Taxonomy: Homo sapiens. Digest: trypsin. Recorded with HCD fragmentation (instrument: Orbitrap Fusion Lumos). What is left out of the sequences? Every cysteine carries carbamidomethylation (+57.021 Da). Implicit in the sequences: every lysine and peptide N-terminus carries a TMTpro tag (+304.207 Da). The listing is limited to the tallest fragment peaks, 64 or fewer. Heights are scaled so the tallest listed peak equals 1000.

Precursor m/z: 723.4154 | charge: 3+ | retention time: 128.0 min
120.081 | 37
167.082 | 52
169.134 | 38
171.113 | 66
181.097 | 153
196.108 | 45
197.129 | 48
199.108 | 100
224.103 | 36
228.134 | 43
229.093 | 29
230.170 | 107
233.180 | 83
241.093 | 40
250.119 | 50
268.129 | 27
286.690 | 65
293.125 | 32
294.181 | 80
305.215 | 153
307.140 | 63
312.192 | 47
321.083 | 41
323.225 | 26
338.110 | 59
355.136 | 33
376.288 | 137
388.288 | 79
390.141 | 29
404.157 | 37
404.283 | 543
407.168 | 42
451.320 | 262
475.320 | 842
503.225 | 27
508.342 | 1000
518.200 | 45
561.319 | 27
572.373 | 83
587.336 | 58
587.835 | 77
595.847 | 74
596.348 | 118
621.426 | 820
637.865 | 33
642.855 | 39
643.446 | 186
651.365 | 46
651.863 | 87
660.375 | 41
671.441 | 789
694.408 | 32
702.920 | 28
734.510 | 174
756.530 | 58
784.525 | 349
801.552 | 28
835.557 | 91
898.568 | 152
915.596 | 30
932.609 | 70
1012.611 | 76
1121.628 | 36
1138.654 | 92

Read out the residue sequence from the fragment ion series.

A precursor at m/z 723.4154 with charge 3+ means a neutral mass of 2167.224 Da.

From the C-terminus, the y series, with water plus one proton (19.018) as its origin:
y1 451.320: +432.302 = K(+304.21)
y2 508.342: +57.022 = G
y3 621.426: +113.084 = L/I
y4 734.510: +113.084 = L/I
y5 835.557: +101.047 = T
y6 932.609: +97.052 = P
Remaining mass between the last y ion and MH+: 1235.62 = a stretch that the mass alone does not identify

The b series goes from the N-terminus, and its starting value is a proton (1.007):
b1 404.283: +403.276 = V with the terminal +304.21
b2 475.320: +71.037 = A
b3 572.373: +97.053 = P
b4 671.441: +99.068 = V
b5 784.525: +113.084 = L/I
b6 898.568: +114.043 = N
b7 1012.611: +114.043 = N

Joining the ladders at b 1012.611 and y 932.609: 224.02 = a stretch that the mass alone does not identify

Sequence with mass gaps: VAPVLNN[gap 224.02]PTLLGK. L = Leu or Ile.

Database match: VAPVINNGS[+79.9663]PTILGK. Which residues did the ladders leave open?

224.02 Da is GS[+79.9663], whose residues add up to 224.020.
Its calculated mass is 2167.226 Da, and the precursor gives 2167.224.

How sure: confident
Matched peaks: 169.134 int. PV-CO, 171.113 int. LG, 181.097 int. PT-H2O, 197.129 int. PV, 199.108 int. PT, 228.134 int. IN, 229.093 int. NN, 294.181 int. PTI-H2O, 305.215 cleaved tag, 312.192 int. PTI, 376.288 a1, 404.283 b1, 451.320 y1, 475.320 b2, 508.342 y2, 572.373 b3, 621.426 y3, 643.446 a4, 671.441 b4, 734.510 y4, 756.530 a5, 784.525 b5, 835.557 y5, 898.568 b6, 932.609 y6, 1012.611 b7, 1138.654 b9-H3PO4